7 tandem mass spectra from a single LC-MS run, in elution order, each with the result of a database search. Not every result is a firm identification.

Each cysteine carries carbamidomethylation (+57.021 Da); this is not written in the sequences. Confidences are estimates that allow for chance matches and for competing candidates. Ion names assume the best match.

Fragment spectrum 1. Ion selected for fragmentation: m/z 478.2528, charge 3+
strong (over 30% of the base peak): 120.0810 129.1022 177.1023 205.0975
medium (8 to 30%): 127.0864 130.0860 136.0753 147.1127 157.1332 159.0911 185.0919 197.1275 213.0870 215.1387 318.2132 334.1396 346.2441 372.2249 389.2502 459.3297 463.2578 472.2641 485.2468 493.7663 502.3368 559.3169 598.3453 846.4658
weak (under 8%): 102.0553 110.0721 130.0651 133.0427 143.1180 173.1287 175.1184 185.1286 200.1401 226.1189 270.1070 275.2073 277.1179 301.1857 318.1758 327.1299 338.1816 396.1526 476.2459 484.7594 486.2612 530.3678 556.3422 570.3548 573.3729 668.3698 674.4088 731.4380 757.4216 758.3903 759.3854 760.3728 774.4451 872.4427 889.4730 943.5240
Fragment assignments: no assignments
Best candidate: no peptide assigned

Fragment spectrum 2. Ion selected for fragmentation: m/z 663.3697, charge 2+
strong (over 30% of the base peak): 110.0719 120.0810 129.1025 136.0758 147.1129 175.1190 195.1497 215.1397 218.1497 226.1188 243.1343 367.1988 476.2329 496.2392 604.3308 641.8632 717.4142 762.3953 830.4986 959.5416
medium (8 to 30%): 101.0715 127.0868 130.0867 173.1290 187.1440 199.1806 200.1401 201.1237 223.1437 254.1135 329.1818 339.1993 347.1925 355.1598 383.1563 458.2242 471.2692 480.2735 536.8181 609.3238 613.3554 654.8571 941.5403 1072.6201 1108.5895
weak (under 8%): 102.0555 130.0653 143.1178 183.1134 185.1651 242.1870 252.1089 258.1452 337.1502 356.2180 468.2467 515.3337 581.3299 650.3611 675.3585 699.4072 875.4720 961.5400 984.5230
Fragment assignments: 102.06 -> immonium E, 129.10 -> y1-H2O, 130.09 -> y1-NH3, 147.11 -> y1, 200.14 -> y2-H2O, 201.12 -> y2-NH3, 215.14 -> int(LE-CO), 218.15 -> y2, 226.12 -> a3, 242.19 -> int(IK), 243.13 -> int(LE), 254.11 -> b3, 258.15 -> int(KE), 329.18 -> y3-H2O, 347.19 -> y3, 356.22 -> int(LEI), 367.20 -> b4, 458.22 -> y4-H2O, 468.25 -> a5, 471.27 -> y8-H2O^2+, 476.23 -> y4, 480.27 -> y8^2+, 496.24 -> b5, 536.82 -> y9^2+, 581.33 -> a6, 604.33 -> y5, 609.32 -> b6, 654.86 -> p-NH3^2+, 699.41 -> y6-H2O, 717.41 -> y6, 830.50 -> y7, 959.54 -> y8, 961.54 -> b9-H2O, 1072.62 -> y9, 1108.59 -> b10
Best candidate: N(-nh3)GVLEIIKEEAK [moderate, 70%]

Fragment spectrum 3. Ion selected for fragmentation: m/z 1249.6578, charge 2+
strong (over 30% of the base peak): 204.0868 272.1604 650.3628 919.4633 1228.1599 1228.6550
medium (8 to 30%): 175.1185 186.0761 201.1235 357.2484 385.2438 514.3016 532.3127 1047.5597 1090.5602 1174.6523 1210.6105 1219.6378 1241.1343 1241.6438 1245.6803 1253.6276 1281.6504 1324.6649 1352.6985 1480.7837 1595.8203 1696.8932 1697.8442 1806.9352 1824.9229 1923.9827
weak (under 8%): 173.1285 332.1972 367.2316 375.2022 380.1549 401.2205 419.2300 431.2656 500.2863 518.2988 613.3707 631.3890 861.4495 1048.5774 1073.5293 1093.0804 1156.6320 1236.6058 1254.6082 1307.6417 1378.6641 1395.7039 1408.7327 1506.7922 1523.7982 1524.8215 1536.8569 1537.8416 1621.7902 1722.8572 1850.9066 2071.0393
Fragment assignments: 173.13 -> a2, 175.12 -> y1, 201.12 -> b2, 272.16 -> b3, 332.20 -> int(AIF), 357.25 -> a4, 367.23 -> b4-H2O, 375.20 -> int(FVQ), 385.24 -> b4, 431.27 -> int(AIFV), 514.30 -> b5-H2O, 532.31 -> b5, 613.37 -> b6-H2O, 650.36 -> y5, 919.46 -> y8, 1073.53 -> y9-NH3, 1090.56 -> y9, 1156.63 -> b11-H2O, 1174.65 -> b11, 1228.66 -> b12-NH3, 1236.61 -> y10-NH3, 1241.13 -> p-NH3^2+, 1241.64 -> p-NH3^2+ iso1, 1245.68 -> b12, 1253.63 -> y10, 1307.64 -> y11-NH3, 1324.66 -> y11, 1378.66 -> y12-NH3, 1395.70 -> y12, 1523.80 -> y13, 1621.79 -> y14-NH3, 1722.86 -> y15-NH3, 1850.91 -> y16-NH3
Best candidate: SIAIFVQTDKAAYK(carb)PGDTVQFR [high, 85%]

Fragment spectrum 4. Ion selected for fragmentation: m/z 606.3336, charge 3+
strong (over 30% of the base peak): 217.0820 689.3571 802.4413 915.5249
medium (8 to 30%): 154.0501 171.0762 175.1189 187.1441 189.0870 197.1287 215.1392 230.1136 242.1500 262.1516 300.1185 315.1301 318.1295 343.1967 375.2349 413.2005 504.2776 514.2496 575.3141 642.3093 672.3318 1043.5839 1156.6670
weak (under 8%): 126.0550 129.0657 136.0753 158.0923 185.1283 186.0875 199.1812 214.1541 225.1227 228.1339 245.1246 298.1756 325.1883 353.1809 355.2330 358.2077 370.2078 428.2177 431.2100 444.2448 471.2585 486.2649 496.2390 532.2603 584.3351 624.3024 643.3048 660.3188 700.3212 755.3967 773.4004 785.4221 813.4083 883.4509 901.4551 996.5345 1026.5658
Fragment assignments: 187.14 -> int(TL-CO), 189.09 -> a2, 197.13 -> int(TL-H2O), 214.15 -> int(QL-CO), 215.14 -> int(TL), 217.08 -> b2, 228.13 -> int(IN), 230.11 -> int(TQ), 242.15 -> int(QL), 300.12 -> b3-H2O, 318.13 -> b3, 325.19 -> int(LTQ-H2O), 343.20 -> int(LTQ), 355.23 -> int(LQL), 370.21 -> int(QLQ), 413.20 -> b4-H2O, 431.21 -> b4, 444.24 -> int(TLTQ), 471.26 -> int(TQLQ), 486.26 -> y4-NH3, 514.25 -> b5-H2O, 532.26 -> b5, 642.31 -> b6-H2O, 643.30 -> b6-NH3, 660.32 -> b6, 672.33 -> y6-NH3, 689.36 -> y6, 755.40 -> b7-H2O, 773.40 -> b7, 802.44 -> y7, 883.45 -> b8-H2O, 901.46 -> b8, 915.52 -> y8, 996.53 -> b9-H2O, 1026.57 -> y9-NH3, 1043.58 -> y9, 1156.67 -> y10
Best candidate: SETLTQLQLIN(deam)AEINK with an M+1 precursor [low, 50%] or SETLTQLQLINAEIN(deam)K with an M+1 precursor [very low, 35%]

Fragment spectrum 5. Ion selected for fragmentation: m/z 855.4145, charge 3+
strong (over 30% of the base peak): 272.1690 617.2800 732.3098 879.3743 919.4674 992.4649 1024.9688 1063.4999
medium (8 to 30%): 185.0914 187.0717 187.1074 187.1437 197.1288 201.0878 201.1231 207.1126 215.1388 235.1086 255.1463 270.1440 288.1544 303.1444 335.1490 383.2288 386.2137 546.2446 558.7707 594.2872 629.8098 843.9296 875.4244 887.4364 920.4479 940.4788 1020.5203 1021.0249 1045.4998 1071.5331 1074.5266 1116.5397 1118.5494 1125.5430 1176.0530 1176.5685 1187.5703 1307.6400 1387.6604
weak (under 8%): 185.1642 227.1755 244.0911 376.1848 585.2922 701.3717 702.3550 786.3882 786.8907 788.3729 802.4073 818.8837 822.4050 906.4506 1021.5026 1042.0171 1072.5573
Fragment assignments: 187.07 -> b2, 201.09 -> int(EA), 201.12 -> int(VT), 244.09 -> int(AN(deam)G), 255.15 -> y2-NH3, 272.17 -> y2, 376.18 -> int(LFD), 386.21 -> y3, 546.24 -> y4, 558.77 -> b12^2+, 585.29 -> b13-H2O^2+, 594.29 -> b13^2+, 617.28 -> y5, 629.81 -> b14^2+, 732.31 -> y6, 786.39 -> b17^2+, 786.89 -> b17^2+ iso1, 788.37 -> b8, 879.37 -> y7, 887.44 -> b9, 992.46 -> y8, 1045.50 -> b11, 1063.50 -> y9, 1116.54 -> b12, 1176.57 -> y10, 1187.57 -> b13, 1387.66 -> b15
Best candidate: GEAN(deam)GKMVVTGAAAEIALFDACNPR with an M+1 precursor [high, 90%]

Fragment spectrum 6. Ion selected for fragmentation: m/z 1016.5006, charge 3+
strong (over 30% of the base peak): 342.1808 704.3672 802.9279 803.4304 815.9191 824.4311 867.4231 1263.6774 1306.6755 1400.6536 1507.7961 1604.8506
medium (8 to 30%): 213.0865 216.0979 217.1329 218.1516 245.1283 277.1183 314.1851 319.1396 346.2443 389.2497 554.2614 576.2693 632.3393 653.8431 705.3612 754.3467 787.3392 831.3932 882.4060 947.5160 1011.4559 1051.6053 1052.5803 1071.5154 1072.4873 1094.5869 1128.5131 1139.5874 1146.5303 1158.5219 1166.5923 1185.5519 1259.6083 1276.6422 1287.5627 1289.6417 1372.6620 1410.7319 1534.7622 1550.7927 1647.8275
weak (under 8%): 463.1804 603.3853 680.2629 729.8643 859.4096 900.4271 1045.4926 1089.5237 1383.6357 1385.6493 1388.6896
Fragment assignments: 216.10 -> b2, 218.15 -> y2, 319.14 -> int(NGF), 342.18 -> int(PPF), 389.25 -> y3, 463.18 -> int(GEFE), 554.26 -> int(PPFPD), 603.39 -> y5, 653.84 -> y11^2+, 680.26 -> b6-NH3, 815.92 -> y14-NH3^2+, 824.43 -> y14^2+, 882.41 -> b8, 947.52 -> y8, 1011.46 -> b9, 1094.59 -> y9, 1158.52 -> b10, 1287.56 -> b11, 1289.64 -> y11-NH3, 1306.68 -> y11, 1383.64 -> b12-NH3, 1400.65 -> b12, 1550.79 -> y13, 1647.83 -> y14
Best candidate: SQNGFYKGEFELPPFPDFGTWTIK(carb)AK [high, 85%]

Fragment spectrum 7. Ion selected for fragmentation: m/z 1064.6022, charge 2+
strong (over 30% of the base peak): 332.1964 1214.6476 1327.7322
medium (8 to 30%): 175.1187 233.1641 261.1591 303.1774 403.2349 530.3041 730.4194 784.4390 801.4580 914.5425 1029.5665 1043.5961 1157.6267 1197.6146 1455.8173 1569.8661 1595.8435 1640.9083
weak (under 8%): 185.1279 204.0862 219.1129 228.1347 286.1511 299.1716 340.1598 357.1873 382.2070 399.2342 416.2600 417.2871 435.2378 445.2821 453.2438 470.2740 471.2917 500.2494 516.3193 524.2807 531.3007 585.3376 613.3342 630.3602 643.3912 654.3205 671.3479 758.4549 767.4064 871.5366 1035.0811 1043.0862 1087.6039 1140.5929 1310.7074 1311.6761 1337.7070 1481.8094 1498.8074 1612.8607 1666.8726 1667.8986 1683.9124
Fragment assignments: no assignments
Best candidate: no reliable match

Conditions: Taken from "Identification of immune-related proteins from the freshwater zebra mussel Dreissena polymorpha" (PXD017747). Source species: Dreissena polymorpha. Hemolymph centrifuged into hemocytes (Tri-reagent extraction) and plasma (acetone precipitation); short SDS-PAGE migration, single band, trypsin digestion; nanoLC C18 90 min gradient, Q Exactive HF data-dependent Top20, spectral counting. The digesting enzyme was trypsin. Data acquired on Q Exactive HF.